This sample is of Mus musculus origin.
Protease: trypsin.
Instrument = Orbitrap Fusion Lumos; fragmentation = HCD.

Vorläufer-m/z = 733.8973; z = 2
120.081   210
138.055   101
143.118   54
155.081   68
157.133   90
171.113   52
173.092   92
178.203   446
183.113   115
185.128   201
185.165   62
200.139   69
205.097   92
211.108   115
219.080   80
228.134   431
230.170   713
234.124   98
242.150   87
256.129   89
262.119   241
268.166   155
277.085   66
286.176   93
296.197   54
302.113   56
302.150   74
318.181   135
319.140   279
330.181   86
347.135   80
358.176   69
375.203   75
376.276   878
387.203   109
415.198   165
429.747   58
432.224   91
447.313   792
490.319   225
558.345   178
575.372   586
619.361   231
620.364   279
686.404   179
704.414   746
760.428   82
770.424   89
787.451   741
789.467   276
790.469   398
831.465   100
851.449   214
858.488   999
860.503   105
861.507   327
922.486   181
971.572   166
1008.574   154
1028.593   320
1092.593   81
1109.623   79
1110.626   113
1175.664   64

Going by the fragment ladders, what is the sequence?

The neutral mass of the precursor (m/z 733.8973, 2+) is 1465.780 Da.

y ions: C-terminus first, starting mass water plus a proton (19.018):
y1 376.276: +357.258 = K(+229.16)
y2 447.313: +71.037 = A
y3 575.372: +128.059 = Q
y4 704.414: +129.042 = E
y5 851.449: +147.035 = M(+15.99)
y6 922.486: +71.037 = A
y8 1092.593: +170.107 = possibly A + V, or G + L/I
Delta mass, final y ion to intact peptide (MH+): 374.19 = a gap that this step does not resolve

b series, reading in from the N-terminus, initial value a proton (1.007):
b2 228.134: +227.127 = possibly A + R, or L/I + N, or Q + V
b3 375.203: +147.069 = F
b4 432.224: +57.021 = G

Joining the ladders at b 432.224 and y 922.486: 113.08 = L/I

These steps get as far as {227.127}FGLAM(ox)EQAK(tmt), leaving the gaps open. L stands for leucine or isoleucine, which have the same mass.

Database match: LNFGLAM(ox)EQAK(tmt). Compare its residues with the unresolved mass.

227.127 = LN (calculated 227.127)
The whole peptide comes to 1465.780 Da, against 1465.780 measured.

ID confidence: very strong
Peak assignments: 376.276 y1 +K(tmt); 447.313 y2 +A; 575.372 y3 +Q; 704.414 y4 +E; 851.449 y5 +M(ox); 922.486 y6 +A; 1092.593 y8 +GL; 228.134 b2 +LN; 375.203 b3 +F; 432.224 b4 +G; 558.345 y3-NH3; 686.404 y4-H2O; 787.451 y5-CH4SO; 858.488 y6-CH4SO; 971.572 y7-CH4SO; 1028.593 y8-CH4SO; 1175.664 y9-CH4SO; 211.108 b2-NH3; 358.176 b3-NH3; 415.198 b4-NH3; 200.139 a2; 242.150 int. GLA; 318.181 int. FGL; 319.140 int. NFG; 120.081 imm F; 230.170 whole tag